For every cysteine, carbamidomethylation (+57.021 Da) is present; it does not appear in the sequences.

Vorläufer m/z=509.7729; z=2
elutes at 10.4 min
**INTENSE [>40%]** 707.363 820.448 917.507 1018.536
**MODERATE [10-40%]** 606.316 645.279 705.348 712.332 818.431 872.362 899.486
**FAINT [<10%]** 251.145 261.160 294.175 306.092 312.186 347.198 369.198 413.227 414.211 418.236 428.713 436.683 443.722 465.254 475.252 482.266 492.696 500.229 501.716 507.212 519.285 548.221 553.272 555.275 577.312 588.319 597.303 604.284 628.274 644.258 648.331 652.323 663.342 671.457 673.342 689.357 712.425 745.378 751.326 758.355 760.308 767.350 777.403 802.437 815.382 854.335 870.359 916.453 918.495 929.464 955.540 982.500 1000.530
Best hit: TPLTSTAATR
Probability: 0.99
Theoretical neutral mass: 1017.5455 Da
Error: -14.0 ppm
Cleavages seen: 7 of 9
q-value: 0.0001
Protein: Uncharacterized protein (PDIGIT_LOCUS4824, A0A9W4XNP3)
Residues: 243-252
Neutral mass: 1017.531 Da
Fragment ions:
y5-H2O²⁺: 251.145
b3-H2O: 294.175
b3: 312.186
y3: 347.198
y4: 418.236
b5-H2O: 482.266
y5: 519.285
y6: 606.316
y7-H2O: 689.357
y7: 707.363
y8-H2O: 802.437
y8: 820.448
y9-H2O: 899.486
y9: 917.507
Likely co-fragmented peptide: FCDDLGHR (2+, m/z 510.22): y3 369.198, y5 597.303, y6 712.332, y7 872.362

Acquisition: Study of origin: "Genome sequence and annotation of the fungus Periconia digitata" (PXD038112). The sample material stems from Periconia digitata. Sample details: strain: Y3 (CNCM I-4278); material: mycelium. The protease used was trypsin. The experiment used timsTOF Pro as its mass spectrometer.